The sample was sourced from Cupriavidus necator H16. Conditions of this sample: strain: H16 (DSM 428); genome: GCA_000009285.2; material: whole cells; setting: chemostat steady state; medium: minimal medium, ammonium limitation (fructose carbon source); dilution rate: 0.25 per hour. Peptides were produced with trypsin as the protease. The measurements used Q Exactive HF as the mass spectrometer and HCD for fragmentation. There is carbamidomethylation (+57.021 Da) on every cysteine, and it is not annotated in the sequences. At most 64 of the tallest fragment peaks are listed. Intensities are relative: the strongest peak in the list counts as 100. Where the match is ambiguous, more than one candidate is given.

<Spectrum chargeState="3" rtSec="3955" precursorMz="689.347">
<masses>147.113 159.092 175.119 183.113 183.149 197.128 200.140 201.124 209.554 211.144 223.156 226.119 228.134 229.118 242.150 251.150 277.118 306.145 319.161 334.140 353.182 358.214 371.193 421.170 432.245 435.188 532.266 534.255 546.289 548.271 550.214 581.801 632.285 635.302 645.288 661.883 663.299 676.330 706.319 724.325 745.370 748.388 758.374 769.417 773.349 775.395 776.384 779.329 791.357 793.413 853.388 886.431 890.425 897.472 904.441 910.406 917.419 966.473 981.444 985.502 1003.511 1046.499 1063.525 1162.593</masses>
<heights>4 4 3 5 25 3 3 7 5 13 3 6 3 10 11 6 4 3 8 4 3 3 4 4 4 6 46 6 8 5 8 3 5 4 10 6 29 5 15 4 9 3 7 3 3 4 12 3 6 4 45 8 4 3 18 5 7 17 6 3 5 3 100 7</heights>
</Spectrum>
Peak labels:
147.113 y1 +K
319.161 y3 +GD
432.245 y4 +I
546.289 y5 +N
706.319 y6 +C
853.388 y7 +F
966.473 y8 +L
1063.525 y9 +P
532.266 y9(2+)
1162.593 y10 +V
581.801 y10(2+)
229.118 b2 +IN(+0.98)
534.255 b5 +TGF
663.299 b6 +E
776.384 b7 +L
904.441 b8 +Q
1003.511 b9 +V
1046.499 y9-17
645.288 b6-18
758.374 b7-18
886.431 b8-18
985.502 b9-18
201.124 a2
635.302 a6
748.388 a7
183.149 int. PL-28
197.128 int. VP
200.140 int. QV-28
211.144 int. PL
228.134 int. QV
242.150 int. LQ
277.118 int. FE
306.145 int. TGF
334.140 int. GFE
353.182 int. ELQ-18
358.214 int. PLF
371.193 int. ELQ
421.170 int. N(+0.98)TGF
435.188 int. TGFE
632.285 int. PLFCN
745.370 int. PLFCNI
Match: IN(+0.98)TGFELQVPLFCNIGDK
Reliability: 0.95
Other possibilities: n/a
Matched intensity: 82%
From protein: Elongation factor P (efp, Q0K8N9)
Location: 154-171
Taxon: Cupriavidus necator
Neutral mass: 2065.019 Da
Residues whose order the peaks leave open: I1-N2, T3-F5, G16-D17